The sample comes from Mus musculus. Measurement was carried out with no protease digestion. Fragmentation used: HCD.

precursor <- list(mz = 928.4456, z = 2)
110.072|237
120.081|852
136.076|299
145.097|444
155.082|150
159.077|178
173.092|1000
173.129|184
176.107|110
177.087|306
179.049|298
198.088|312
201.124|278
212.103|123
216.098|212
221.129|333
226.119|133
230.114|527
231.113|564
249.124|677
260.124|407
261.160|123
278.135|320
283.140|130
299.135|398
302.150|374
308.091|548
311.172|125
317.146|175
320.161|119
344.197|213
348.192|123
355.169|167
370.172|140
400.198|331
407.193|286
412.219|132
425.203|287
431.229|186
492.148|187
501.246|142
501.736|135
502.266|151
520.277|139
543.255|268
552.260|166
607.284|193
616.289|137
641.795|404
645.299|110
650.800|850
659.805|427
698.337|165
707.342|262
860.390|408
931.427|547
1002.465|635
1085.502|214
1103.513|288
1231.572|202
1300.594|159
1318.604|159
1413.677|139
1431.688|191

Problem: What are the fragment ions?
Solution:
177.09 → y2 +AS
278.14 → y3 +T
425.20 → y4 +F
400.20 → b3 +YVH
501.25 → b4 +T
645.30 → b6 +GS
860.39 → b9 +SGA
931.43 → b10 +A
1002.47 → b11 +A
501.74 → b11++
1103.51 → b12 +T
552.26 → b12++
1231.57 → b13 +Q
616.29 → b13++
1318.60 → b14 +S
659.81 → b14++
1431.69 → b15 +L
159.08 → y2-H2O
260.12 → y3-H2O
407.19 → y4-H2O
520.28 → y5-H2O
1085.50 → b12-H2O
543.26 → b12-H2O++
607.28 → b13-H2O++
1300.59 → b14-H2O
650.80 → b14-H2O++
1413.68 → b15-H2O
707.34 → b15-H2O++
145.10 → internal AT-CO
155.08 → internal AT-H2O
173.09 → internal AT
173.13 → internal SL-CO
198.09 → internal QS-H2O
201.12 → internal SL
212.10 → internal TQ-H2O
216.10 → internal QS
221.13 → internal FT-CO
230.11 → internal TQ
231.11 → internal FT-H2O
249.12 → internal FT
261.16 → internal LF
299.14 → internal TQS-H2O
302.15 → internal FTA-H2O
317.15 → internal TQS
320.16 → internal FTA
348.19 → internal SLF
110.07 → imm. H
120.08 → imm. F
136.08 → imm. Y

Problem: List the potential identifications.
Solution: YVHTGSSGAAATQSLFTAS
Confidence: 0.99

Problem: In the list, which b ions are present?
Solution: b3, b4, b6, b9, b10, b11, b12, b13, b14 and b15.

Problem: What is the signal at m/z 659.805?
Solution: m/z 659.805 is labelled b14++, which refers to the first 14 residues (YVHTGSSGAAATQS), charge 2+.

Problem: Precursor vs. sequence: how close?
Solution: +1.0 ppm, based on a calculated m/z of 928.4447.

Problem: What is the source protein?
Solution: Fructose-bisphosphate aldolase B (Aldob, Q91Y97), residues 343 to 361.